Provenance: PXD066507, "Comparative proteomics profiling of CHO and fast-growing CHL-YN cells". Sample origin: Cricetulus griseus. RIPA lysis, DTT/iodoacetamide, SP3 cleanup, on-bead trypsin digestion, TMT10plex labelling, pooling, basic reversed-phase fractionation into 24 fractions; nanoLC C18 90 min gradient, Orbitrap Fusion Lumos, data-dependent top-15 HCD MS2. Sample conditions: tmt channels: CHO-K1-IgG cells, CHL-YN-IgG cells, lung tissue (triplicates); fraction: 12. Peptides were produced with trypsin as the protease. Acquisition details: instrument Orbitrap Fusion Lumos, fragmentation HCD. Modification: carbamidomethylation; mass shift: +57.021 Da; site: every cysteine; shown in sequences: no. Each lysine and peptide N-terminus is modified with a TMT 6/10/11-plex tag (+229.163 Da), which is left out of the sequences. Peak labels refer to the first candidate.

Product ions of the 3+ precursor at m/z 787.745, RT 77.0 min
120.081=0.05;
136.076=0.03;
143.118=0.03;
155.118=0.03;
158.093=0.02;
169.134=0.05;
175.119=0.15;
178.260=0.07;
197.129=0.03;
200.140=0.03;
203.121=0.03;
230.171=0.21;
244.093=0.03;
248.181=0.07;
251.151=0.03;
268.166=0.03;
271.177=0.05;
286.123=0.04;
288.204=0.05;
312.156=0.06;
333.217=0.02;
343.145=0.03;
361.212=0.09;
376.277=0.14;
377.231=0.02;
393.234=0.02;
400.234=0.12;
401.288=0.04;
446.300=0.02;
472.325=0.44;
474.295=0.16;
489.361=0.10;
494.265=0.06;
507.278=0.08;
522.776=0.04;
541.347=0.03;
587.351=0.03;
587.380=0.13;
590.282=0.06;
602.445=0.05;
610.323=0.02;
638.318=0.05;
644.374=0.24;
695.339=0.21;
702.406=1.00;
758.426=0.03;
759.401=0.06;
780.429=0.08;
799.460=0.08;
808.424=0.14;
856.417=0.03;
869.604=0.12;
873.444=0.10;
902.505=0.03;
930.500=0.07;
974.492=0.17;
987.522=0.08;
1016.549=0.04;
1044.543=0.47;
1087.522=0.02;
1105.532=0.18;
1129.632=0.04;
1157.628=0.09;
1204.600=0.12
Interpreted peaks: 702.406: b4; 1044.543: b8; 472.325: y4; 644.374: y6; 230.171: cleaved tag; 1105.532: y10; 974.492: y9; 474.295: b2; 175.119: y1; 587.380: b3; 1204.600: y11; 873.444: y8; 361.212: b1; 1157.628: b9; 987.522: b7; 799.460: b5; 930.500: b6; 759.401: y7; 288.204: y2; 271.177: y2-NH3; 286.123: internal PMG; 1129.632: a9; 401.288: y3; 1016.549: a8; 587.351: y5; 343.145: internal PMGG; 244.093: internal GN[Deamidated]A; 856.417: y8-NH3; 902.505: a6; 1087.522: y10-H2O; 446.300: a2; 333.217: a1; 158.093: y1-NH3
Plausible peptides: {"MLLDPMGGIVMTNDGN[Deamidated]AILR": "firm"}
Modified residues: deamidation on N16 | Molecular formula: C98[13C]4H174N25[15N]O31S3 | Theoretical neutral mass: 2360.2105 Da | Explained intensity: 70% | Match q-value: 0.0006 | Source protein: T-complex protein 1 subunit gamma (Cct3, G3HG83) | Observed mass: 2360.213 Da